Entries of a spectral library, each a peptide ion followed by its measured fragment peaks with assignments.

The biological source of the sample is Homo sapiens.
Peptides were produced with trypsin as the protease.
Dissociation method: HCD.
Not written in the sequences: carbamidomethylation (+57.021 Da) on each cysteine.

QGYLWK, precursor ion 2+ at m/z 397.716
119.050 <3>
128.071 <1>
129.103 <26> y1-18
130.066 <9>
130.087 <37> y1-17
132.082 <6>
136.077 <77> imm(Y)
140.083 <5>
141.067 <6>
141.103 <7>
142.087 <1>
144.081 <2>
147.114 <52> y1
158.061 <3>
158.094 <2> a2
159.093 <56> imm(W)
159.114 <3>
168.078 <23> b2-18
169.062 <11> b2-17
170.061 <11>
185.093 <4>
186.088 <3> b2
187.088 <7>
193.098 <7> internal GY-28
221.093 <4> internal GY
249.161 <8> internal YL-28
270.161 <5>
272.177 <9> internal LW-28
277.156 <3> internal YL
288.172 <25>
298.157 <13>
300.172 <11> internal LW
301.660 <4>
303.146 <2>
304.131 <15>
305.175 <2> y4^2+
315.183 <7> y2-18
316.167 <23> y2-17
330.157 <3>
331.142 <32> b3-18
332.128 <10> b3-17
333.194 <100> y2
335.198 <2>
349.152 <6> b3
388.710 <32> parent-18^2+
416.232 <17>
417.221 <7>
418.215 <2>
443.242 <1>
444.227 <40> b4-18
446.220 <2>
446.279 <34> y3
462.236 <1> b4
501.250 <1>
520.263 <1>
586.318 <10>
602.312 <11>
609.343 <11> y4
630.308 <5> b5-18
631.296 <7> b5-17
647.337 <1>
648.319 <4> b5
666.365 <12> y5
777.398 <5>
Confidence in the match: highly likely

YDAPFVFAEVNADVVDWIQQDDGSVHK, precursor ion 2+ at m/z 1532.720
217.134 <20> internal PF-28
245.129 <50> internal PF
266.160 <15> y2-18
279.098 <13> b2
304.116 <17>
344.197 <59> internal PFV
357.177 <15>
366.139 <19>
385.173 <69>
403.183 <52>
413.223 <19>
415.233 <20> internal APFV
482.218 <16>
484.239 <31>
491.265 <15> internal PFVF
502.251 <57>
527.295 <57> y5
530.255 <19>
594.261 <20> b5
595.296 <30>
601.317 <13>
613.273 <17>
665.326 <22> a6
691.342 <30> internal PFVFAE
693.317 <17> b6
710.326 <46>
733.565 <18>
757.350 <22> y7
840.391 <17> b7
873.396 <17>
879.136 <14>
885.409 <25> y8
911.421 <16> b8
987.480 <18>
995.463 <19> y9-18
996.438 <28> y9-17
1013.452 <52> y9
1040.469 <29> b9
1057.495 <20>
1126.544 <52> y10
1186.526 <20>
1233.051 <14>
1300.598 <27> y23-18^2+
1312.633 <100> y11
1313.604 <21>
1324.679 <17>
1415.628 <21>
1416.608 <20>
1427.638 <74> y12
1526.708 <42> y13
1625.785 <26> y14
1689.719 <20>
1740.795 <46> y15
1811.844 <54> y16
1908.853 <22> y17-17
1925.918 <88> y17
1926.893 <62>
1953.855 <17>
2024.930 <64> y18
2153.987 <49> y19
2154.955 <20>
2225.021 <57> y20
2226.057 <19>
2372.089 <54> y21
Confidence in the match: almost certain

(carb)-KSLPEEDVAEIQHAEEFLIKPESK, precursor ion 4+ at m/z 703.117
120.081 <16> imm(F)
129.102 <60> y1-18
130.086 <6> y1-17
147.113 <7> y1
155.081 <15>
173.128 <13>
198.124 <7>
199.108 <36> internal PE-28
216.134 <8> y2-18
224.103 <7>
227.102 <50> internal PE
234.145 <35> y2
241.129 <10> b2-18
309.192 <7>
314.134 <9> internal PES
327.202 <31>
329.218 <8>
337.186 <6>
344.229 <6> a3
355.197 <14> b3-17
356.145 <29> internal PEE
372.223 <15> b3
442.229 <13> y4-18
460.239 <100> y4
471.171 <34> internal PEED
542.245 <8>
570.240 <10> internal PEEDV
570.323 <8> y5-18
574.763 <6>
579.288 <6>
588.334 <37> y5
701.419 <19> y6
714.379 <21> y12^2+
739.325 <13>
743.412 <7>
743.911 <7>
769.900 <9> y13-17^2+
770.320 <9>
793.934 <11>
794.436 <12>
813.410 <18> y21^3+
814.500 <9> y7
825.360 <7> b7-17
834.951 <7> y14^2+
840.422 <6>
842.387 <12> b7
855.403 <6>
867.464 <7>
875.467 <7>
875.968 <18>
899.469 <8> y15^2+
916.419 <10> b16-17^2+
934.991 <18> y16^2+
939.987 <13>
940.489 <30>
961.571 <8> y8
1004.507 <8>
1005.010 <22>
1042.035 <6> y18^2+
1106.561 <13> y19^2+
1171.077 <7> y20^2+
1219.666 <9> y10
1290.691 <13> y11
1427.752 <9> y12
Confidence in the match: almost certain

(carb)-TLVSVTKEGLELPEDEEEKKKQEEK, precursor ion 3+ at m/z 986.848
129.102 <16> y1-18
145.061 <7> b1
147.113 <6> y1
187.108 <7> internal VS
187.144 <9>
212.139 <5>
215.139 <11>
230.150 <13> a2
240.134 <100> b2-18
258.144 <32> b2
276.155 <10> y2
282.181 <6>
300.155 <6> internal EGL
329.218 <8> a3
342.129 <8> internal PED
357.213 <38> b3
383.228 <9>
426.234 <38> b4-18
444.244 <16> b4
515.246 <5> y4-18
525.302 <16> b5-18
533.256 <13> y4
557.291 <7>
644.364 <7> b6
652.838 <7> y10^2+
658.341 <9>
661.350 <19> y5
670.375 <11>
710.352 <8> y11^2+
771.425 <15>
789.445 <14> y6
814.394 <7> y13-18^2+
823.398 <38> y13^2+
844.439 <10>
868.109 <5> y22^3+
879.941 <10> y14^2+
901.476 <6>
917.539 <10> y7
957.524 <10>
972.842 <9>
981.170 <11> parent-17^3+
1029.513 <11> y17^2+
1046.578 <8> y8
1056.600 <7>
1085.531 <7> b19^2+
1094.036 <9> y18^2+
1094.536 <17> y18^2+ M+1
1158.083 <10> y19^2+
1158.581 <15> y19^2+ M+1
1175.622 <6> y9
1208.606 <15> y20^2+
1209.108 <27> y20^2+ M+1
1258.139 <8> y21^2+
1293.152 <10> y22-17^2+
1301.656 <27> y22^2+
1304.664 <10> y10
1342.690 <6>
1351.192 <6> y23^2+
1351.692 <15> y23^2+ M+1
1419.691 <7> y11
1499.690 <6>
1627.783 <6> y13-18
1645.788 <43> y13
1758.873 <6> y14
Confidence in the match: almost certain